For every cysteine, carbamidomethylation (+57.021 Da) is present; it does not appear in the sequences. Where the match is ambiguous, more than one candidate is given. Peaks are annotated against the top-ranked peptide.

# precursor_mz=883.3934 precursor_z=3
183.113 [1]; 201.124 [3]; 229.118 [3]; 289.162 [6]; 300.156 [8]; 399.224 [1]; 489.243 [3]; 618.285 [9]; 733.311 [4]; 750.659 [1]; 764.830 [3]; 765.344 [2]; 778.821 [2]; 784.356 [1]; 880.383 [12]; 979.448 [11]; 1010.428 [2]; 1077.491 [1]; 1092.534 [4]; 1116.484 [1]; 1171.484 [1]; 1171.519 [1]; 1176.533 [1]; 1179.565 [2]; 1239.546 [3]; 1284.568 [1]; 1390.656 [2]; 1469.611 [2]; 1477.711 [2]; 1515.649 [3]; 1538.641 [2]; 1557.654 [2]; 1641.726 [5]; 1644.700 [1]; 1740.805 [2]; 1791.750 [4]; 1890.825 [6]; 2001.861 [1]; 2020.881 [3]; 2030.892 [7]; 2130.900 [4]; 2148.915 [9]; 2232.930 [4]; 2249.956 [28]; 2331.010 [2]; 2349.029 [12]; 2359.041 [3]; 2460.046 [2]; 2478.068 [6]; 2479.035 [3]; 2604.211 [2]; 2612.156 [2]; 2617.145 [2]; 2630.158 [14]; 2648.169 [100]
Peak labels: 289.162 y2 | 489.243 y4 | 618.285 y5 | 733.311 y6 | 880.383 y7 | 979.448 y8 | 1092.534 y9 | 1179.565 y10 | 1390.656 y12 | 1791.750 y15 | 1890.825 y16 | 1010.428 y17++ | 2148.915 y18 | 2249.956 y19 | 2349.029 y20 | 2478.068 y21 | 1239.546 y21++ | 300.156 b3 | 399.224 b4 | 1171.484 b10 | 1469.611 b13 | 2030.892 b18 | 2001.861 y17-H2O | 2130.900 y18-H2O | 2232.930 y19-NH3 | 1116.484 y19-H2O++ | 2331.010 y20-H2O | 2460.046 y21-H2O | 1538.641 b14-H2O | 2648.169 precursor | 183.113 internal-VT-H2O | 201.124 internal-VT | 229.118 internal-EV
Sequences that fit:
1) GLEVTEEVFESPNSIVFDEAENR plus a calcium ion in place of two protons (+37.947 Da), site not determined (90%)

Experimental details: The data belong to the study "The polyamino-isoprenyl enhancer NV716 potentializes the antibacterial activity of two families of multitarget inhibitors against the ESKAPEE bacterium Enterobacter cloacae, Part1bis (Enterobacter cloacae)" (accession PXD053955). Species sampled: Enterobacter cloacae. Sample conditions: strain: ATCC 23355; material: cell lysate; extract: streptavidin enrichment of click-labelled proteins. Protease: trypsin. Data were collected on Q Exactive Plus. Fragment peaks have been charge-reduced to 1+ wherever their charge could be determined.